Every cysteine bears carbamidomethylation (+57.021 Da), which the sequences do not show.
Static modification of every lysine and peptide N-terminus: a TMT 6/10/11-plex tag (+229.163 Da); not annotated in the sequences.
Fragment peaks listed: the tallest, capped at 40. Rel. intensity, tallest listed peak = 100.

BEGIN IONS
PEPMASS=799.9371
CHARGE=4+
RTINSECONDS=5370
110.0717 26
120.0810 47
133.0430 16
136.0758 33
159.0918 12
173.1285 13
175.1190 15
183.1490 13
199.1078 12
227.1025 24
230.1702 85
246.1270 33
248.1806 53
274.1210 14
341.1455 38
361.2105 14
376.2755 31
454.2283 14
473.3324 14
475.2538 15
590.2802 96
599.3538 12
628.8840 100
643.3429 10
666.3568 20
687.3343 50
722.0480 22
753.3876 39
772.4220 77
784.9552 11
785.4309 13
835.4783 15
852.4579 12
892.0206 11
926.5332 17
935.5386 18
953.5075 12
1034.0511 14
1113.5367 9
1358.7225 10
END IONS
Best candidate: ESGPSLVKPSQTLSLTCTVSGFSLRS [fairly high]
Mods: only the fixed ones
Molecular formula: C133[13C]8H236N34[15N]2O45S
Calculated monoisotopic mass: 3195.7215 Da
Precursor mass error: -0.7 ppm
Matched intensity: 38%
Bonds covered: 10 of 25
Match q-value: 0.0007
Protein: Ig heavy chain variable region (A0A6B9SDW5)
Position in protein: 6-31
Organism: Bos taurus
Measured neutral mass: 3195.719 Da
Termini: one end was not made by the enzyme
Order not shown by the fragments: E1-K8, P9-Q11, L15-T16, G21-S26
Interpreted peaks: {"y6": 666.3568, "y7": 753.3876, "y8": 852.4579, "y9": 953.5075, "y10": 1113.5367, "b8^2": 628.8840, "b11^2": 784.9552, "b12^2": 835.4783, "b13^2": 892.0206, "b14^2": 935.5386, "b14-H2O^2": 926.5332, "imm(F)": 120.0810, "imm(C(cam))": 133.0430, "tag ion": 230.1702}

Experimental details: Organism(s): Bos taurus. Sample details: material: serum. Protease for the digest: trypsin. The experiment used Q Exactive as its mass spectrometer.